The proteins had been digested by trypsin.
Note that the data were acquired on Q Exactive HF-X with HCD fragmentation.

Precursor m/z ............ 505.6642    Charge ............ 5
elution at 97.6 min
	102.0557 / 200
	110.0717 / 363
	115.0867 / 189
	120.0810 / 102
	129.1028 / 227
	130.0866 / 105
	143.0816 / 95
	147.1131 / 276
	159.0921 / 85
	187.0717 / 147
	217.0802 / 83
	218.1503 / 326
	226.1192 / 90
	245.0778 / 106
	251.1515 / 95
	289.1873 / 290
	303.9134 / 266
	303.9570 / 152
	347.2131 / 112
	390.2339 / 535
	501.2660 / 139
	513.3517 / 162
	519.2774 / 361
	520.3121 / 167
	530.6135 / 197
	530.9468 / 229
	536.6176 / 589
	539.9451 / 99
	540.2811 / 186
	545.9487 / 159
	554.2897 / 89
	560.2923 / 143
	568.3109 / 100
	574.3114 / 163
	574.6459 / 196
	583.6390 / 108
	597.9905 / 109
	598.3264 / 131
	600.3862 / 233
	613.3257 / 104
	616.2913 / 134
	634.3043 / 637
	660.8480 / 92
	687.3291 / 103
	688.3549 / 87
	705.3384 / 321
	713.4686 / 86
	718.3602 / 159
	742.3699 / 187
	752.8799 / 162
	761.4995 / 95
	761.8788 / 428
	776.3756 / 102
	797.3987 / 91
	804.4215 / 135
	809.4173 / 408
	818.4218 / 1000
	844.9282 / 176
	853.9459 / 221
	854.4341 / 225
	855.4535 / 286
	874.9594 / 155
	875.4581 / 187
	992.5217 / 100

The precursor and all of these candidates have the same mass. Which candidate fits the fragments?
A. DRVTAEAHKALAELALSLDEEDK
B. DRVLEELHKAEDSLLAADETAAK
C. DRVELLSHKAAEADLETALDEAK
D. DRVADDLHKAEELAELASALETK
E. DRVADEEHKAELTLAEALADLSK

The answer is B. b and y ions with a match: 2 for A, 19 for B, 4 for C, 1 for D and 3 for E.

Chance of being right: 99%
Matched peaks: 147.1131 [y1], 218.1503 [y2], 289.1873 [y3], 390.2339 [y4], 519.2774 [y5], 634.3043 [y6], 705.3384 [y7], 776.3756 [y8], 613.3257 [b5], 742.3699 [b6], 855.4535 [b7], 992.5217 [b8], 660.8480 [b11²⁺], 718.3602 [b12²⁺], 761.8788 [b13²⁺], 818.4218 [b14²⁺], 545.9487 [b14³⁺], 874.9594 [b15²⁺], 583.6390 [b15³⁺], 129.1028 [y1-H2O], 130.0866 [y1-NH3], 501.2660 [y5-H2O], 616.2913 [y6-H2O], 687.3291 [y7-H2O], 752.8799 [b13-H2O²⁺], 809.4173 [b14-H2O²⁺], 115.0867 [internal AA-CO], 143.0816 [internal AA], 187.0717 [internal AD], 217.0802 [internal ED-CO], 245.0778 [internal ED], 251.1515 [internal LH], 102.0557 [E immonium], 110.0717 [H immonium], 875.4581 [b15²⁺+i]
Further peaks fit a co-eluting peptide: TLHTTASNWLHLIPQTLSPLKR, charge 5, m/z 506.29; its peaks: 513.3517 [y4], 554.2897 [b5], 600.3862 [y5], 713.4686 [y6]